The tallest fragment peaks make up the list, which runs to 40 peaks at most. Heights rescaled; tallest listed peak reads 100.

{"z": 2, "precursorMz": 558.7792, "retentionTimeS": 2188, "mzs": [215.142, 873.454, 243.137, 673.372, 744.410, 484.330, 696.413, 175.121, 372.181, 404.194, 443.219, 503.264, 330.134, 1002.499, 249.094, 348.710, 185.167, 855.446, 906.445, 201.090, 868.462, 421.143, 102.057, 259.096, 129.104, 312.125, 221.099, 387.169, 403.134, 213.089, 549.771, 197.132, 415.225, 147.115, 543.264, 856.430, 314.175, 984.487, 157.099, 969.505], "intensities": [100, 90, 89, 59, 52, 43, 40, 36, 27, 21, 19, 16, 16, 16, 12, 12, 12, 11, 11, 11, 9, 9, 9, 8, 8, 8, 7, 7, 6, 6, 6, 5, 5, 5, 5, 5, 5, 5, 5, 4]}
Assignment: M(+15.99)TGDPDPLVR
P(correct): 0.99
Formula: C46H77N13O17S
Theoretical neutral mass: 1115.5281 Da
Matched intensity: 22%
Bonds covered: 5 of 9
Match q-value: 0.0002
Protein's organism: Carnobacterium maltaromaticum
Observed mass: 1115.544 Da
Assignments:
| m/z | ion |
|---|---|
| 484.330 | y4 |
| 696.413 | y6 |
| 175.121 | y1 |
| 249.094 | b2 |
| 348.710 | y6^2+ |
| 868.462 | y8 |
| 421.143 | b4 |
| 221.099 | a2 |
| 403.134 | b4-H2O |
| 549.771 | precursor-H2O^2+ |
| 969.505 | y9 |

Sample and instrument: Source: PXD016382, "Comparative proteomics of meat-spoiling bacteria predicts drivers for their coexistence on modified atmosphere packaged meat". Conditions of this sample: material: bacterial cells; medium: meat simulation medium; time: exponential growth phase. The digesting enzyme was trypsin. The fragmentation method was HCD, and the measurements were made on Q Exactive HF-X.